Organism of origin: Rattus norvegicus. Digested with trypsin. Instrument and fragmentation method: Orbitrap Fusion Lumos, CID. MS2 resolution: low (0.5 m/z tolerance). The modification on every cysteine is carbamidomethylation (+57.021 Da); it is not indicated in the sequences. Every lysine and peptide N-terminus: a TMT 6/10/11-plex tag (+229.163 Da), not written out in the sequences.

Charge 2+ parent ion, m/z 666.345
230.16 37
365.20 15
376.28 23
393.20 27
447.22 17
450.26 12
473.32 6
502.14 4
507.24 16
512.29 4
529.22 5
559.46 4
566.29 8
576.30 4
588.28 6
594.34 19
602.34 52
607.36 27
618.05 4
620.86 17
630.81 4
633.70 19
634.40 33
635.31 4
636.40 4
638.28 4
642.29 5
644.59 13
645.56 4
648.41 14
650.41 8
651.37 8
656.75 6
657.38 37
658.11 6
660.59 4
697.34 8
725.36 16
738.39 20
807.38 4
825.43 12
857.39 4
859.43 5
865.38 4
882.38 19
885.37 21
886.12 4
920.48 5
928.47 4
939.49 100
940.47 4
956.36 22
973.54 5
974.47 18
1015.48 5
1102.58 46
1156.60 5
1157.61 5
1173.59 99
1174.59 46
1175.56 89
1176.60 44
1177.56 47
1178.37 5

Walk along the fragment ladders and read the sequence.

Precursor m/z = 666.345, charge = 2+, neutral mass = 1330.675 Da.

With water plus a proton (19.018) as the starting point, the y ladder from the C-terminus reads:
y1 376.28: +357.26 = K(+229.16)
y2 447.22: +70.94 = A
y3 607.36: +160.14 = C(+57.02)
y4 738.39: +131.03 = M
y5 825.43: +87.04 = S
y6 882.38: +56.95 = G
y7 939.49: +57.11 = G
Mass difference, last y ion to MH+: 392.19 = Y with the terminal +229.16

Take a proton (1.007) as the start and read the b series from the N-terminus:
b1 393.20: +392.19 = Y with the terminal +229.16
b2 450.26: +57.06 = G
b3 507.24: +56.98 = G
b4 594.34: +87.10 = S
b5 725.36: +131.02 = M
b6 885.37: +160.01 = C(+57.02)
b7 956.36: +70.99 = A
Taking water and the last b ion from MH+ leaves 357.31 = K(+229.16)

Result: YGGSMCAK, 1330.678 Da (calculated).

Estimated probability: 0.99
Fragment ions: a1 365.20 | y1 376.28 | b1 393.20 | y2 447.22 | b2 450.26 | b3 507.24 | a4 566.29 | b4-H2O 576.30 | b4 594.34 | y3 607.36 | precursor-H2O++ 657.38 | a5 697.34 | b5 725.36 | y4 738.39 | y5-H2O 807.38 | y5 825.43 | a6 857.39 | y6-NH3 865.38 | y6 882.38 | b6 885.37 | a7 928.47 | y7 939.49 | y7 M+1 940.47 | b7 956.36